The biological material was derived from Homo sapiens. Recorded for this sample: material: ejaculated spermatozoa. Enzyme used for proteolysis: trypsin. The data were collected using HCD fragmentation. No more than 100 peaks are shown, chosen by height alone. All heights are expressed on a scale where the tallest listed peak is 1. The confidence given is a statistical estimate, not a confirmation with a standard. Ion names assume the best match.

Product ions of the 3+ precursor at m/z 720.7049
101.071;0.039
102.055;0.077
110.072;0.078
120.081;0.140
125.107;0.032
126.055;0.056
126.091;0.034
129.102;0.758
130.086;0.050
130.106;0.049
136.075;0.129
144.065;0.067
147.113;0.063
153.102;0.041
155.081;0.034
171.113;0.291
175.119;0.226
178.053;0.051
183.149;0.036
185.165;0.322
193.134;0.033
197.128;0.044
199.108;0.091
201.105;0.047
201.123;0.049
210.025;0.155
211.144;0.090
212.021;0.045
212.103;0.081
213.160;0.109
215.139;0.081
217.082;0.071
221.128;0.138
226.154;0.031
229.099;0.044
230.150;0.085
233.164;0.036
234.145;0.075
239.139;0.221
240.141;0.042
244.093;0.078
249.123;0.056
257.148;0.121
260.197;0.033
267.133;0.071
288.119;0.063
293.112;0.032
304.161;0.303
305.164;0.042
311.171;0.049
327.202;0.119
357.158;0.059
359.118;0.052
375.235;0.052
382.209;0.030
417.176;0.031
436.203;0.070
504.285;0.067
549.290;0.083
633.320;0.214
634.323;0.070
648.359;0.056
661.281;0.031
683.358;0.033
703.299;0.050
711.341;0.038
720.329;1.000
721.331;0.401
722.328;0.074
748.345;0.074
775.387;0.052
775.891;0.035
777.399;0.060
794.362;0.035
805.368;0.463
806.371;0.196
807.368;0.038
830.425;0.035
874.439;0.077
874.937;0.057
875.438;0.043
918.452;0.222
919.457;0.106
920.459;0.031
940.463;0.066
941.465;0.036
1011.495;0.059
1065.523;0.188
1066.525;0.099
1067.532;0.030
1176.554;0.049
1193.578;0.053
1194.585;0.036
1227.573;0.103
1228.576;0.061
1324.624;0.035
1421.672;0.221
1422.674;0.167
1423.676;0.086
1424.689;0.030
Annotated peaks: 101.071 -> imm. Q, 102.055 -> imm. E, 120.081 -> imm. F, 144.065 -> a1, 175.119 -> y1, 257.148 -> a2, 267.133 -> b2-H2O, 327.202 -> int(KPT), 357.158 -> int(PMQ), 375.235 -> y3, 633.320 -> y5, 634.323 -> y5 iso1, 683.358 -> int(PTKPMQ), 711.341 -> y12^2+, 748.345 -> y6, 775.387 -> y13^2+, 775.891 -> y13^2+ iso1, 805.368 -> y7, 806.371 -> y7 iso1, 807.368 -> y7 iso2, 874.439 -> y15^2+, 874.937 -> y15^2+ iso1, 875.438 -> y15^2+ iso2, 918.452 -> y8, 919.457 -> y8 iso1, 920.459 -> y8 iso2, 1065.523 -> y9, 1066.525 -> y9 iso1, 1067.532 -> y9 iso2, 1176.554 -> y10-NH3, 1193.578 -> y10, 1194.585 -> y10 iso1, 1324.624 -> y11, 1421.672 -> y12, 1422.674 -> y12 iso1, 1423.676 -> y12 iso2, 1424.689 -> y12 iso3
Proposed peptide: (+42.01)-ELKPTKPMQFLGDEETVR
Conf.: confident
Mods: acetylation on the N-terminus | Formula: C95H154N24O31S | Intensity explained: 36% | Cleavages seen: 12 of 17 | Organism: Homo sapiens | Neutral mass: 2159.093 Da
Likely also present: LVSEAYEVLSDSK, 2+, precursor 720.37. Ions: 147.113 -> y1, 213.160 -> b2, 234.145 -> y2, 436.203 -> y4, 549.290 -> y5, 648.359 -> y6, 777.399 -> y7, 940.463 -> y8, 1011.495 -> y9, 1227.573 -> y11